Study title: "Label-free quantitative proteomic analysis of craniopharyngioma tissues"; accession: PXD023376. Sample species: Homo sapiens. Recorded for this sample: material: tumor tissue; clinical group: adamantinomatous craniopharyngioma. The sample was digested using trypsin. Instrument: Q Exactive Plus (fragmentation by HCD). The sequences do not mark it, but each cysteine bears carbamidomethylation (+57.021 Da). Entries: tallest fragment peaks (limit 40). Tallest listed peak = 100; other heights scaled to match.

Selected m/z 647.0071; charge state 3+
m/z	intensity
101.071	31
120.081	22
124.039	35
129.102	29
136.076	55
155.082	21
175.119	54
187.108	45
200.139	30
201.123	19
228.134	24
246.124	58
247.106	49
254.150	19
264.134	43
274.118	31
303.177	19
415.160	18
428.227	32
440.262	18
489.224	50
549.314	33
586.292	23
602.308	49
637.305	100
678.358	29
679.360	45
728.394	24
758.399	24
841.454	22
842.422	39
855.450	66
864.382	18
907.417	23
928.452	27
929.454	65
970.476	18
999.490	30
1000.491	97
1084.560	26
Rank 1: KPVSTTNLQDPGVLGCPR [fairly confident]
Modified residues: only the fixed ones | Molecular formula: C82H139N25O27S | Monoisotopic mass: 1937.9993 Da | Precursor error: +0.1 ppm | Cleavages seen: 7 of 17 | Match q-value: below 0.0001 | Taxon: Homo sapiens | Neutral mass: 1937.999 Da | Stretches of unproven order: K1-N7, L8-Q9, G12-V13, G15-P17
Marked peaks:
101.071	31	immonium Q
120.081	22	unknown
124.039	35	unknown
129.102	29	unknown
136.076	55	unknown
155.082	21	unknown
175.119	54	y1
187.108	45	unknown
200.139	30	unknown
201.123	19	unknown
228.134	24	unknown
246.124	58	unknown
247.106	49	unknown
254.150	19	int. PGV
264.134	43	unknown
274.118	31	unknown
303.177	19	unknown
415.160	18	unknown
428.227	32	y8 2+
440.262	18	unknown
489.224	50	y4
549.314	33	unknown
586.292	23	unknown
602.308	49	y5
637.305	100	unknown
678.358	29	unknown
679.360	45	unknown
728.394	24	b7
758.399	24	y7
841.454	22	unknown
842.422	39	unknown
855.450	66	y8
864.382	18	unknown
907.417	23	unknown
928.452	27	unknown
929.454	65	unknown
970.476	18	y9
999.490	30	unknown
1000.491	97	unknown
1084.560	26	b10